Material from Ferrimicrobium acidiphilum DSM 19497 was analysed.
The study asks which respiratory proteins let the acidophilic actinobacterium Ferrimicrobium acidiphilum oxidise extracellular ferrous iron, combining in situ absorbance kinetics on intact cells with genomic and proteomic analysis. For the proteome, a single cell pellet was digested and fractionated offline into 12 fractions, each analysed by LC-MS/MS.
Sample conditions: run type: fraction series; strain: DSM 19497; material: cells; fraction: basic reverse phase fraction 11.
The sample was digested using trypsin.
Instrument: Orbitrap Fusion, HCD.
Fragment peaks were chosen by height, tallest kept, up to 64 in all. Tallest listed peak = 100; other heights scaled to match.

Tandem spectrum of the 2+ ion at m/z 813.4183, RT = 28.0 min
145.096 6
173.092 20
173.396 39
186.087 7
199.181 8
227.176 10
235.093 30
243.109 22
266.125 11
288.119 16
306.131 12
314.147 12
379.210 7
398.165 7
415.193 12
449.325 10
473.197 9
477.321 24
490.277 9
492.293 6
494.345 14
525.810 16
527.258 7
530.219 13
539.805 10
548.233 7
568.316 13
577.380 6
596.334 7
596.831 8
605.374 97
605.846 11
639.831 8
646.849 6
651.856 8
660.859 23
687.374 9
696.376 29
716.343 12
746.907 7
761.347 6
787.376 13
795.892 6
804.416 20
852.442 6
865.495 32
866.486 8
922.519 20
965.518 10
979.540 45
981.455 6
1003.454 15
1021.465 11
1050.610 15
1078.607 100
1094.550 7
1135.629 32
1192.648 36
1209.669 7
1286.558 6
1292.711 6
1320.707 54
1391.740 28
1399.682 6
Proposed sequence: ILLHQPYGGVGGQATD - 99%
PTMs: none; Elemental formula: C72H112N20O23; Explained intensity: 81%; Protein: ATP-dependent Clp protease proteolytic subunit (clpP, A0A0D8FXX7); Species: Ferrimicrobium acidiphilum; Observed mass: 1624.822 Da; Specificity: one end was not made by the enzyme; Order not fixed by the main ion series: L3-H4, P6-Y7
Annotated peaks:
ion	m/z
internal AT-CO	145.096
internal AT	173.092
internal GQ	186.087
a2+	199.181
b2+	227.176
y2+	235.093
internal GGQ	243.109
internal HQ	266.125
y3-H2O+	288.119
y3+	306.131
internal GGQA	314.147
internal LHQ	379.210
a4+	449.325
y5-H2O+	473.197
b4+	477.321
b9++	490.277
internal LLHQ	492.293
y6-H2O+	530.219
b10++	539.805
y6+	548.233
b11++	568.316
a5+	577.380
b12++	596.831
b5+	605.374
b13-H2O++	651.856
b13++	660.859
b14-H2O++	687.374
b14++	696.376
b15++	746.907
y9+	761.347
precursor-H2O++	804.416
b7+	865.495
b8+	922.519
b9+	979.540
y11-H2O+	1003.454
y11+	1021.465
a10+	1050.610
b10+	1078.607
b11+	1135.629
b12+	1192.648
a13+	1292.711
b13+	1320.707
b14+	1391.740
y14+	1399.682